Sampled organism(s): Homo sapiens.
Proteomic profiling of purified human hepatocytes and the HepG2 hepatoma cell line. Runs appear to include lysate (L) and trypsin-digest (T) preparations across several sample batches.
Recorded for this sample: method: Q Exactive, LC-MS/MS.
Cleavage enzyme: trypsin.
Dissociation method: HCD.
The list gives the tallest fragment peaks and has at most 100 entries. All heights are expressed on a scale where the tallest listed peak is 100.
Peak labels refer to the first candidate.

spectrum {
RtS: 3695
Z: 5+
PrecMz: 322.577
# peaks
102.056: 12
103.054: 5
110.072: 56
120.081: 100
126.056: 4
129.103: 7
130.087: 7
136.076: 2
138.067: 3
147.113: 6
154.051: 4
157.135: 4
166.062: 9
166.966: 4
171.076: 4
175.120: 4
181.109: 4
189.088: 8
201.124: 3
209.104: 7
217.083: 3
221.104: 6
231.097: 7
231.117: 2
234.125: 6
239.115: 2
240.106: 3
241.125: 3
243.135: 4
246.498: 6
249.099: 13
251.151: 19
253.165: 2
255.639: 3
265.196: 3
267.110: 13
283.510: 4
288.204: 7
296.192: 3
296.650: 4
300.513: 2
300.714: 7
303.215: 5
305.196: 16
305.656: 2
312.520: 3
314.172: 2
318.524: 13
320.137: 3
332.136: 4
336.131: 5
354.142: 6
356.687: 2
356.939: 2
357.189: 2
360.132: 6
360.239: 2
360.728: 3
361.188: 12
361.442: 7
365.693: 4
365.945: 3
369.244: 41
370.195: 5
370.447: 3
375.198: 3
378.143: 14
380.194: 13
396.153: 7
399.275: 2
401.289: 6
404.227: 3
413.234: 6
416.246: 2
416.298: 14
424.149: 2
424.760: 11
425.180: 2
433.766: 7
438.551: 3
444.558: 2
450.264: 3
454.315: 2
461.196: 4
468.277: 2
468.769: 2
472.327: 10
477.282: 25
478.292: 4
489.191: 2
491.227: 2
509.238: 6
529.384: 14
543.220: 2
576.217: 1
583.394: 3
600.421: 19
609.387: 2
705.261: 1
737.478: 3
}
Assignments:
147.113: y1 +K
303.215: y2 +R
416.298: y3 +L
529.384: y4 +L
265.196: y4 2+
600.421: y5 +A
300.714: y5 2+
737.478: y6 +H
369.244: y6 2+
246.498: y6 3+
433.766: y7 2+ +E
477.282: y8 2+ +S
318.524: y8 3+
251.151: b2 +IH
380.194: b3 +E
509.238: b4 +E
129.103: y1-H2O
130.087: y1-NH3
399.275: y3-NH3
583.394: y5-NH3
360.728: y6-NH3 2+
424.760: y7-H2O 2+
468.277: y8-H2O 2+
468.769: y8-NH3 2+
491.227: b4-H2O
181.109: internal HA-CO
189.088: internal SE-CO
209.104: internal HA
217.083: internal SE
239.115: internal HE-CO
249.099: internal HE-H2O
267.110: internal HE
336.131: internal SEH-H2O
354.142: internal SEH
378.143: internal HEE-H2O
396.153: internal HEE
425.180: internal SEHA
454.315: internal ALLR
543.220: internal HEEF
102.056: immonium E
110.072: immonium H
120.081: immonium F
First choice: IHEEFSEHALLRK (99%)
PTMs: none
Molecular formula: C72H113N21O21
Intensity explained: 68%
Taxon: Homo sapiens
Observed mass: 1607.849 Da